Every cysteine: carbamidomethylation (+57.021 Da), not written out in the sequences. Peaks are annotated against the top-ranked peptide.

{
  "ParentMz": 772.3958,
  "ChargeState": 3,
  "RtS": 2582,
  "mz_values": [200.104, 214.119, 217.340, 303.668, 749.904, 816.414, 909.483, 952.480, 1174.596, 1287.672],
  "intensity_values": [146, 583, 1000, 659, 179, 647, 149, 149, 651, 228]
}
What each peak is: 816.41 y7, 1174.60 y10 +TEK, 1287.67 y11 +I, 214.12 b3 +GGV, 200.10 int(AQ)
Matches:
1) GGVAQSGSSSPLITEKPTEDNLK (tentative, 60%)
Measured neutral mass: 2314.166 Da

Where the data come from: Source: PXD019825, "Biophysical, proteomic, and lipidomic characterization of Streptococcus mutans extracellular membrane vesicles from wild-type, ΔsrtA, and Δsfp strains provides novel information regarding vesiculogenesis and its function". The sample was sourced from Streptococcus mutans serotype C. Sample conditions: material: cytoplasmic membrane; medium: Terleckyj defined medium; genotype: wild type. Cleaved with trypsin. MS instrument: Q Exactive HF.